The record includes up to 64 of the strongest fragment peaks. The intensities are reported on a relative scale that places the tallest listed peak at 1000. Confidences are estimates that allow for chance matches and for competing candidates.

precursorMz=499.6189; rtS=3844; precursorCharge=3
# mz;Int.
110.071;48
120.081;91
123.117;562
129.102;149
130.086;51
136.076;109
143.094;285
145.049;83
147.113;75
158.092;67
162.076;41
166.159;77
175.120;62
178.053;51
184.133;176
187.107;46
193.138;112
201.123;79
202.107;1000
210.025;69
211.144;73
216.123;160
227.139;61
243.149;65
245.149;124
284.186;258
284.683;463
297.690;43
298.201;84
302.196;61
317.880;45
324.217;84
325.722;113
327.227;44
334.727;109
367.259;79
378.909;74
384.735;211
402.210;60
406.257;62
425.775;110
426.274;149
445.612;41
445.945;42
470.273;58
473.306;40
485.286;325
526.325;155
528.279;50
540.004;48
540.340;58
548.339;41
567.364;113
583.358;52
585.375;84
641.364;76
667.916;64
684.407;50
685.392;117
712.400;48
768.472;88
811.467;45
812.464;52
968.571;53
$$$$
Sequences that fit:
  [Acetyl]-RLESIATTLVSHK (prob. 0.30)
  something else (prob. 0.70)
Ion assignments: y9++ 485.286; y1-H2O 129.102; b5 641.364; y1 147.113; y4 470.273; y5 583.358; y1-NH3 130.086; y6 684.407; b4 528.279; imm. H 110.071; b6 712.400

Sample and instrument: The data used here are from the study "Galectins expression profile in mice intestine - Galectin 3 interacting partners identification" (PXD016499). The sample was sourced from Mus musculus. Conditions of this sample: strain: C57BL/6; material: jejunum enterocytes. Protease for the digest: trypsin. Ion dissociation was performed by HCD.